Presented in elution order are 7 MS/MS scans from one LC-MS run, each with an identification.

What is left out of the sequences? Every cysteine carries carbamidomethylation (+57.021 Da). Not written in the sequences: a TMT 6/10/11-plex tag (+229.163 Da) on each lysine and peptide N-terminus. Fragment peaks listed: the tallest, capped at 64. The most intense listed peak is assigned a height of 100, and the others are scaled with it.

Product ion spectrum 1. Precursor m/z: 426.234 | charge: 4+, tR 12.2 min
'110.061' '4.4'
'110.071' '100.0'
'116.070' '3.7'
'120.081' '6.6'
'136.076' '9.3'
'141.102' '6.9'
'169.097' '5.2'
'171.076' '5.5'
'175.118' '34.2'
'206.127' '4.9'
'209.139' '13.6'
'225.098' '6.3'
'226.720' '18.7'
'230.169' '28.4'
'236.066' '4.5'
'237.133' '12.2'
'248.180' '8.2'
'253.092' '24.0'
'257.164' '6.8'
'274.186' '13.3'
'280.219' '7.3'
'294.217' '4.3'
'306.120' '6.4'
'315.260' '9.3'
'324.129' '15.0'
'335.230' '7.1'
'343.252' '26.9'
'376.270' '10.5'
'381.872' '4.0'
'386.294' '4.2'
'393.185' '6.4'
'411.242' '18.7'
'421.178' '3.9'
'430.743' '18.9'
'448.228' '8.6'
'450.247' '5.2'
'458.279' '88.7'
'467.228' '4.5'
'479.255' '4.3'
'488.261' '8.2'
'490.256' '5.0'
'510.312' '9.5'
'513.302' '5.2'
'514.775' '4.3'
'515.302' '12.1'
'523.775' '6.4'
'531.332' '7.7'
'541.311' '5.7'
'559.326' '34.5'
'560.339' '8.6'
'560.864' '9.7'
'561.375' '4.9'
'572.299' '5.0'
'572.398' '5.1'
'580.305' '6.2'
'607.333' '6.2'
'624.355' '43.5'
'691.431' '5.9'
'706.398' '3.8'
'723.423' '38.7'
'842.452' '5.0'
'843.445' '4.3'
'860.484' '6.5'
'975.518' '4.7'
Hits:
1) LDTPADHVNVHVR | confident, 99%
Chemical formula: C71[13C]4H121N22[15N]O22
Calculated monoisotopic mass: 1700.9161 Da
Cleavages seen: 12 of 12
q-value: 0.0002
Interpreted peaks:
110.071 immonium H
458.279 b2
624.355 y5
723.423 y6
559.326 b3
175.118 y1
230.169 whole tag
343.252 b1
253.092 internal DH
430.743 y7++
411.242 y3
324.129 internal ADH
209.139 internal HV-CO
274.186 y2
237.133 internal HV
510.312 y4
315.260 a1
560.339 b3 M+1
488.261 y8++
531.332 a3
141.102 internal PA-CO
257.164 y2-NH3
860.484 y7
523.775 y9++
225.098 internal DH-CO
607.333 y5-NH3
541.311 b3-H2O
450.247 internal HVNV
169.097 internal PA
572.299 y10++
490.256 b7++
842.452 b6
206.127 y3++
975.518 y8
843.445 y7-NH3
479.255 y8-H2O++
514.775 y9-H2O++
381.872 y10+++
421.178 internal PADH
706.398 y6-NH3

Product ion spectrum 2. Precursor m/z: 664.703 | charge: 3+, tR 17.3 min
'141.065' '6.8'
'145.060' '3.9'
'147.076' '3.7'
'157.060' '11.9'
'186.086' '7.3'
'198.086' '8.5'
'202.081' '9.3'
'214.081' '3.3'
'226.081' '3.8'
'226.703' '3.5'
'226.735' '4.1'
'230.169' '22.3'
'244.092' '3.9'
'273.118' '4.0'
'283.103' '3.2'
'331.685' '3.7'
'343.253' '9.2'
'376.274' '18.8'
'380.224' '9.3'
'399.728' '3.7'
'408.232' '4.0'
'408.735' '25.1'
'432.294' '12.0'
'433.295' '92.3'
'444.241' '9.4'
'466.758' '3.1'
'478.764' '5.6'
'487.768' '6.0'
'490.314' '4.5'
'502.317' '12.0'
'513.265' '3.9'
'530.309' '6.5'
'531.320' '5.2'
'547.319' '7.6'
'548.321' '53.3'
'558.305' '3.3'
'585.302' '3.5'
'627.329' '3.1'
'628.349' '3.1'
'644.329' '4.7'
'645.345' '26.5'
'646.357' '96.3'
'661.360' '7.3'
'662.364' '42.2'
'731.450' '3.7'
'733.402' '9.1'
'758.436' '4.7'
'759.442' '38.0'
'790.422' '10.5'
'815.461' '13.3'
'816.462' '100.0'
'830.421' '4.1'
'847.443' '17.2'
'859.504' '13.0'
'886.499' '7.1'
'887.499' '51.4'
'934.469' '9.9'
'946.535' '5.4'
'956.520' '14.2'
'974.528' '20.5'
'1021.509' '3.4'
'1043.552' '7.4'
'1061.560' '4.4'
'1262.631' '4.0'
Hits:
1) LFSESLLVDPNDGK | confident, 99%
Chemical formula: C84[13C]8H148N18[15N]2O28
Calculated monoisotopic mass: 1991.0981 Da
Cleavages seen: 5 of 13
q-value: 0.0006
Species: Arabidopsis thaliana
Interpreted peaks:
433.295 y2
548.321 y3
662.364 y4
230.169 whole tag
376.274 y1
343.253 b1
530.309 y3-H2O
331.685 y4++
Likely co-fragmented peptide: LTSDLGASSSGGANNGK (3+), giving b4 646.357, b5 759.442, b6 816.462, b7 887.499, b8 974.528, b9 1061.560, b12 1262.631

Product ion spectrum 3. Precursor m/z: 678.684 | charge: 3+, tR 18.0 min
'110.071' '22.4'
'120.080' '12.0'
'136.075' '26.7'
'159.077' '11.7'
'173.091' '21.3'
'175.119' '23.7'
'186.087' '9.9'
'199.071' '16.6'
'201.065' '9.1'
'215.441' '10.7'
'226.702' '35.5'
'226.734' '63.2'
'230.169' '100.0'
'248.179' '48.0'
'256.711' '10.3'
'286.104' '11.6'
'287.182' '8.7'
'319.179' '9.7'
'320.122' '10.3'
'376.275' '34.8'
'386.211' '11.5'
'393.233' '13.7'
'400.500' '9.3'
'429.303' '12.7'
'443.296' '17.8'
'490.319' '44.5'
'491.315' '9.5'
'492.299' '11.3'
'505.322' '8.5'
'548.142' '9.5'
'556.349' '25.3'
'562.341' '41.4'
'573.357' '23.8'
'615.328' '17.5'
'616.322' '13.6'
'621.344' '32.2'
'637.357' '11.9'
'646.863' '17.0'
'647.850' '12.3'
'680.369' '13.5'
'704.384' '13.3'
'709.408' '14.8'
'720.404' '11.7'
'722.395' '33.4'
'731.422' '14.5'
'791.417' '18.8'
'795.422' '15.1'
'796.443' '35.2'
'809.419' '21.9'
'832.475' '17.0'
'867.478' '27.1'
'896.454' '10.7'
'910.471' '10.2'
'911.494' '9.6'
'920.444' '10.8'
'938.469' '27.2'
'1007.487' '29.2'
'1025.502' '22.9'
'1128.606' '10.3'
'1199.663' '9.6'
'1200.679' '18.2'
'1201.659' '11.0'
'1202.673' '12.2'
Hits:
1) YVETSESLTGTM(ox)NK | confident, 99%
Chemical formula: C81[13C]8H146N18[15N]2O31S
Calculated monoisotopic mass: 2033.0393 Da
Cleavages seen: 12 of 13
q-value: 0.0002
Interpreted peaks:
230.169 whole tag
490.319 y2
376.275 y1
722.395 b4
621.344 b3
1007.487 b7-H2O
938.469 b6
136.075 immonium Y
573.357 y3-CH4SO
1025.502 b7
809.419 b5
791.417 b5-H2O
832.475 y6-CH4SO
795.422 y5
731.422 y5-CH4SO
393.233 b1
704.384 b4-H2O
637.357 y3
720.404 y4-H2O
492.299 b2
920.444 b6-H2O
896.454 y6
910.471 a6
319.179 y3++
491.315 y2 M+1
287.182 y3-CH4SO++

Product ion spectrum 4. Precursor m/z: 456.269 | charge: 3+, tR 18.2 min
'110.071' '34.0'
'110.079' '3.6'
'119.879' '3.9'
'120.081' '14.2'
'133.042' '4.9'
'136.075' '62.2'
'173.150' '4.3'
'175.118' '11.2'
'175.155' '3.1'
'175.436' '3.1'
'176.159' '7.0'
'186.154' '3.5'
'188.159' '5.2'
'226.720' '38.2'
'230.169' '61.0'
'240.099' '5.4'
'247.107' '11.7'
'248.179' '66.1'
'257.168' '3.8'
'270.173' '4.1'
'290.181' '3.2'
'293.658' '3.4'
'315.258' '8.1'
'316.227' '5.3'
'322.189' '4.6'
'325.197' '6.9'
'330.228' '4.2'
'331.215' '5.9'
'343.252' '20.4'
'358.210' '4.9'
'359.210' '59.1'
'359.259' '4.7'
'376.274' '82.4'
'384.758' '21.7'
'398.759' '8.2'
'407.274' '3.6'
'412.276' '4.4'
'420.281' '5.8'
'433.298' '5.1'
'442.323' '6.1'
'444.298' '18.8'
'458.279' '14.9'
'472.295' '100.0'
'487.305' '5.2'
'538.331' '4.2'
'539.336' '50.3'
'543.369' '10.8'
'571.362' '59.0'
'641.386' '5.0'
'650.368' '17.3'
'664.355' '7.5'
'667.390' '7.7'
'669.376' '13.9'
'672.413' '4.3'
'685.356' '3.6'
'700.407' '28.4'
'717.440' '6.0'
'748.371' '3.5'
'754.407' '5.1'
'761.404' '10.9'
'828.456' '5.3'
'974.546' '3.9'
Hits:
1) ELVEQYK | confident, 99%
Chemical formula: C57[13C]8H105N11[15N]2O18
Calculated monoisotopic mass: 1365.7910 Da
Cleavages seen: 6 of 6
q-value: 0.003
Interpreted peaks:
472.295 b2
376.274 y1
136.075 immonium Y
230.169 whole tag
359.210 b1
571.362 b3
539.336 y2
700.407 b4
444.298 a2
650.368 y3-NH3
543.369 a3
667.390 y3
331.215 a1
828.456 b5
672.413 a4
270.173 y2++

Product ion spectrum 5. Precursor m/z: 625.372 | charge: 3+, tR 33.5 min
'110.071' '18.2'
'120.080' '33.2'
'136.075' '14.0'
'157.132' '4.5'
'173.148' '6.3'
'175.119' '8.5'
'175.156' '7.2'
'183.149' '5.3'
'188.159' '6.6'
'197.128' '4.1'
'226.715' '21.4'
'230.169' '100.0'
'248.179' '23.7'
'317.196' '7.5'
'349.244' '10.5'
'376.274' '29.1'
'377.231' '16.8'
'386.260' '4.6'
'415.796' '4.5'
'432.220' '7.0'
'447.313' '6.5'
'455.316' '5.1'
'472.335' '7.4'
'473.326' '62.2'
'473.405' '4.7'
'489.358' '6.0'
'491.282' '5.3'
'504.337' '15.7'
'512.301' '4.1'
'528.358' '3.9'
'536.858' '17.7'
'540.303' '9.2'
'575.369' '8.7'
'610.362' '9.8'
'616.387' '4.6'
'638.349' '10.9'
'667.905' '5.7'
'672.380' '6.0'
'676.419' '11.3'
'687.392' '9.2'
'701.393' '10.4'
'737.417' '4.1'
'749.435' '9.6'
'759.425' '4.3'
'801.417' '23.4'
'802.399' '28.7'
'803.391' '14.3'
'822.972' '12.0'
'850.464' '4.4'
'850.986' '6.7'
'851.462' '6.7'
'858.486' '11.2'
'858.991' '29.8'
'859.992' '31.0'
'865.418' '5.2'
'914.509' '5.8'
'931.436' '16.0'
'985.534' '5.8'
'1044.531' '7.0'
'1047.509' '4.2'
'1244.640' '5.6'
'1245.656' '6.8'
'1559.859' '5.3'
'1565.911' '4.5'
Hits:
1) FYFDELKPK | confident, 99%
Chemical formula: C83[13C]12H143N14[15N]3O21
Calculated monoisotopic mass: 1873.0958 Da
Cleavages seen: 7 of 8
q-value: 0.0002
Interpreted peaks:
230.169 whole tag
473.326 y2
120.080 immonium F
376.274 y1
802.399 b4
536.858 y5++
377.231 b1
931.436 b5
803.391 b4 M+1
136.075 immonium Y
349.244 a1
701.393 b7++
749.435 y8++
540.303 b2
472.335 y4++
1044.531 b6
667.905 y7++
455.316 y2-H2O
415.796 y3++
512.301 a2
Likely co-fragmented peptide: GFGFVNFENSDDAAR (3+), giving y1 175.119, y3 317.196, y4 432.220, b3 491.282, b4 638.349, b5 737.417, b6 851.462

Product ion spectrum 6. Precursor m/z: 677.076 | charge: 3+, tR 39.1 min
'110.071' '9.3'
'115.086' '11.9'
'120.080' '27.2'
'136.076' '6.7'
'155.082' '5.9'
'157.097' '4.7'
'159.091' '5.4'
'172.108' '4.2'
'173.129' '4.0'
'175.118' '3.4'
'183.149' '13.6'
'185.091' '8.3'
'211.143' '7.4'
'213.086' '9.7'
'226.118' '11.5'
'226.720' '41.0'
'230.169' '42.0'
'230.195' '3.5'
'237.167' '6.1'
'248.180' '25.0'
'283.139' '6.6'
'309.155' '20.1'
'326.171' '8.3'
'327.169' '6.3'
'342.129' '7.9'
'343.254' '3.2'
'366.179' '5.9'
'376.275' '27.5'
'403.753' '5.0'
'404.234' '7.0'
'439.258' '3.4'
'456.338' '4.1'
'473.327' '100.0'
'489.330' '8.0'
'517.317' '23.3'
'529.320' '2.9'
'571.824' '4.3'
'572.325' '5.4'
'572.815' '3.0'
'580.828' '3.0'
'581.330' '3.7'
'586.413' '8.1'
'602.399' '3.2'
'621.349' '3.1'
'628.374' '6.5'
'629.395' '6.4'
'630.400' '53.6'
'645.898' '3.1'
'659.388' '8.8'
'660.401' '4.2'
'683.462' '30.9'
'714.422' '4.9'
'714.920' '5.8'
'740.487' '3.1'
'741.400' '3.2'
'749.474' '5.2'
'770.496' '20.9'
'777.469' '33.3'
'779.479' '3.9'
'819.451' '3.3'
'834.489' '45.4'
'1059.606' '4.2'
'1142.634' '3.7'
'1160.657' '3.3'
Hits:
1) SSIIFGPQTVSPLPK | fairly confident, 90%
Chemical formula: C89[13C]8H159N19[15N]2O25
Calculated monoisotopic mass: 2028.2025 Da
Cleavages seen: 12 of 14
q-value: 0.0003
Interpreted peaks:
473.327 y2
630.400 b4
834.489 b6
230.169 whole tag
777.469 b5
683.462 y4
376.275 y1
120.080 immonium F
517.317 b3
770.496 y5
309.155 internal PQT-H2O
183.149 internal PL-CO
226.118 internal PQ
185.091 internal SP
586.413 y3
211.143 internal PL
404.234 b2
283.139 internal GPQ
327.169 internal PQT
237.167 y2++
155.082 internal GP
749.474 a5
157.097 internal SP-CO
1059.606 b8
1142.634 b9-H2O
1160.657 b9
602.399 a4

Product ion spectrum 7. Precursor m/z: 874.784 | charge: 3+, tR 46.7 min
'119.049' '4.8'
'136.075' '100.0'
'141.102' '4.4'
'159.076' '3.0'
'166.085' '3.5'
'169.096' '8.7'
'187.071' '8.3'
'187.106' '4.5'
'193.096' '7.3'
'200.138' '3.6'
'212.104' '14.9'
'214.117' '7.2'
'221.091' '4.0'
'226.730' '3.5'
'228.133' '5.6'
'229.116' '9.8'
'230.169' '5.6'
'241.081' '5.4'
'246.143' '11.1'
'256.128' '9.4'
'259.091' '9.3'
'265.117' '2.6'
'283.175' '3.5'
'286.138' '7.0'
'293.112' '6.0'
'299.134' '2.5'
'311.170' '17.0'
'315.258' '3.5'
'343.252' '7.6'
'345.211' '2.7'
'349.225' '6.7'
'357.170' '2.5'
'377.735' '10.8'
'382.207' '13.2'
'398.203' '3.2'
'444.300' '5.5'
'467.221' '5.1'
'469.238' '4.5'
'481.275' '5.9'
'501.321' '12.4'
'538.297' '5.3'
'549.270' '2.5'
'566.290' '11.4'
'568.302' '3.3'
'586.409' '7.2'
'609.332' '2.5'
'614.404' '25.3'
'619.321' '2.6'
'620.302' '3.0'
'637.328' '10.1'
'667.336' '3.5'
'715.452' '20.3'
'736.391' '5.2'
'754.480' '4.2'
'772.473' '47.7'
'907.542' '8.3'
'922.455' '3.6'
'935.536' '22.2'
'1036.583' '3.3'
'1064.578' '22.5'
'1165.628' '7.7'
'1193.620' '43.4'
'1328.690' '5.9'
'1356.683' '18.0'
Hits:
1) ITGITGYEEYPASPNVAVGEVNL | confident, 99%
Chemical formula: C115[13C]4H185N26[15N]O39
Calculated monoisotopic mass: 2621.3428 Da
Cleavages seen: 12 of 22
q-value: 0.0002
Interpreted peaks:
136.075 immonium Y
772.473 b6
1193.620 b9
614.404 b4
1064.578 b8
935.536 b7
715.452 b5
1356.683 b10
311.170 internal PNV
212.104 internal PN
382.207 internal PNVA
501.321 b3
566.290 internal PASPNV
246.143 y2
229.116 y2-NH3
256.128 internal PAS
259.091 internal EE
169.096 internal PA
907.542 a7
187.071 internal GE
1165.628 a9
343.252 b1
193.096 internal GY-CO
214.117 internal NV
586.409 a4
286.138 internal VGE
293.112 internal YE
1328.690 a10
481.275 internal PNVAV
228.133 y2-H2O
230.169 whole tag
444.300 b2
241.081 internal EE-H2O
538.297 internal PNVAVG
467.221 internal PASPN
141.102 internal PA-CO
221.091 internal GY
315.258 a1
1036.583 a8
398.203 internal SPNV
159.076 internal TG
345.211 y3
265.117 internal YE-CO
299.134 internal SPN
357.170 internal AVGE

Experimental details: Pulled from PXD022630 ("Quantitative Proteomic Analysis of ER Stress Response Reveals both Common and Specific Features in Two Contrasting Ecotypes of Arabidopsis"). The sample was obtained from Arabidopsis thaliana. Experimental condition: material: whole seedlings. Protease for the digest: trypsin. The instrument was Q Exactive, and the fragmentation method was HCD.